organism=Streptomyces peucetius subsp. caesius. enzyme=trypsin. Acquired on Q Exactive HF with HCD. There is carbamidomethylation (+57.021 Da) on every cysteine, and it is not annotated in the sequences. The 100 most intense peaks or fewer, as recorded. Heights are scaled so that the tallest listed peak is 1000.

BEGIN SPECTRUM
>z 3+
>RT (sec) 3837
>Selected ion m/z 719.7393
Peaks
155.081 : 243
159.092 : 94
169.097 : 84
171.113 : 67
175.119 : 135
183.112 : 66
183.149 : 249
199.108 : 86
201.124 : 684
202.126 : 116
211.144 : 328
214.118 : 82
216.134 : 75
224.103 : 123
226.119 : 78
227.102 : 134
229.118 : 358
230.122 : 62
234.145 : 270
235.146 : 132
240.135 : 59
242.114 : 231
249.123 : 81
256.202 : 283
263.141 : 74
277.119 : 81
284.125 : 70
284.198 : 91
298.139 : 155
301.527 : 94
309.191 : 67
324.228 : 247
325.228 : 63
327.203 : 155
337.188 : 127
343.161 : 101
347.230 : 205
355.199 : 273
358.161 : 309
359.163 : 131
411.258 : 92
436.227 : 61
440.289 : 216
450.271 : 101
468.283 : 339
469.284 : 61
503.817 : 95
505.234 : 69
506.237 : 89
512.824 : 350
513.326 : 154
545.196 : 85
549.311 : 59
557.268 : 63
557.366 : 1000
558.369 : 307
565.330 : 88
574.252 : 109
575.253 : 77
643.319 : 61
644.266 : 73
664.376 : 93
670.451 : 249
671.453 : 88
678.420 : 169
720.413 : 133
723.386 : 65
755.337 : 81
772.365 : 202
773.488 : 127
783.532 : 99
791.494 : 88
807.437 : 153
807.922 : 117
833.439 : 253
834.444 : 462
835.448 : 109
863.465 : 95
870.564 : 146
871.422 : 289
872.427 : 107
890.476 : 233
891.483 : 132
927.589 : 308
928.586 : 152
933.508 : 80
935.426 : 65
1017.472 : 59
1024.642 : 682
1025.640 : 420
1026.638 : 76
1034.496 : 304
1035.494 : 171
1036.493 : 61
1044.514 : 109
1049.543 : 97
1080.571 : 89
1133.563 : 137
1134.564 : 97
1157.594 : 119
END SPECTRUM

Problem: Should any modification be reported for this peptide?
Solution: No modification to report.

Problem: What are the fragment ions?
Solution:
  159.092 imm(W)
  211.144 b2-NH3
  216.134 y2-H2O
  224.103 PGS-H2O internal
  234.145 y2
  242.114 PGS internal
  324.228 LLP internal
  325.228 LLP internal+i
  343.161 NEV internal
  347.230 y3
  355.199 PGSL internal
  411.258 SLLP internal
  468.283 PGSLL internal
  469.284 PGSLL internal+i
  503.817 y10-H2O(2+)
  512.824 y10(2+)
  513.326 y10(2+)+i
  545.196 DWNE internal
  557.366 y5
  558.369 y5+i
  643.319 b5
  670.451 y6
  671.453 y6+i
  755.337 b6-NH3
  772.365 b6
  783.532 y7
  870.564 y8
  927.589 y9
  928.586 y9+i
  1017.472 b8-NH3
  1024.642 y10
  1025.640 y10+i
  1026.638 y10+2i
  1034.496 b8
  1035.494 b8+i
  1036.493 b8+2i
  1133.563 b9
  1134.564 b9+i

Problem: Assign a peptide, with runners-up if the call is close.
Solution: VKDWNEVYVPGSLLPIISK (confident)

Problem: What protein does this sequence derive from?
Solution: Glutamate synthase subunit beta (OGH68_08785, A0ABY6I3K6), residues 24 to 42.